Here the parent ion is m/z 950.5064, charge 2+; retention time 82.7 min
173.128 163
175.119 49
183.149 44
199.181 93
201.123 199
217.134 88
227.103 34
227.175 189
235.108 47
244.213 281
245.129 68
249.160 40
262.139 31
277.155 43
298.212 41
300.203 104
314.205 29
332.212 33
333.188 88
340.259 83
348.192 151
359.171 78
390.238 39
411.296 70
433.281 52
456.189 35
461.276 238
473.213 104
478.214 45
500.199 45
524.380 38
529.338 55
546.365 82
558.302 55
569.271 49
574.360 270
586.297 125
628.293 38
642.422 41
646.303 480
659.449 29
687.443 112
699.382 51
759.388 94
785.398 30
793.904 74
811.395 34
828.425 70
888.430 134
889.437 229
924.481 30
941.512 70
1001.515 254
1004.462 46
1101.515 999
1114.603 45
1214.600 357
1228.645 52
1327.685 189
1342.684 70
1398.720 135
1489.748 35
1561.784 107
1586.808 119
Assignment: SIIPFNNIIEIPASEDK, firm
Modifications: none | Molecular formula: C86H138N20O28 | Monoisotopic mass: 1898.9989 Da | Mass error: -0.4 ppm | Intensity explained: 32% | Backbone bonds with an ion: 12 of 16 | Protein: Uncharacterized protein (EHI_029550, C4M7V6) | Residues: 84-100 | Observed mass: 1898.998 Da
Peak identities: 173.128 (a2), 201.123 (b2), 262.139 (y2), 314.205 (b3), 359.171 (int PFN), 473.213 (int PFNN), 478.214 (y4), 500.199 (int PASED), 586.297 (int PFNNI), 628.293 (y6-18), 646.303 (y6), 699.382 (int PFNNII), 759.388 (y7), 785.398 (y14-17^2), 793.904 (y14^2), 888.430 (y8), 1001.515 (y9), 1114.603 (y10), 1228.645 (y11), 1342.684 (y12), 1489.748 (y13), 1586.808 (y14)

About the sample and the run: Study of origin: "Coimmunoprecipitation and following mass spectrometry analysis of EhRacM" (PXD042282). The origin of the sample is Entamoeba histolytica HM-1:IMSS. Sample conditions: strain: HM-1:IMSS; material: trophozoites; genotype: empty vector (pEhEx-HA mock); treatment: DSP crosslinking; medium: BIS medium; extract: anti-HA co-immunoprecipitation eluate. Peptides were generated by digestion with trypsin. What were the spectra measured on? Orbitrap Fusion Lumos.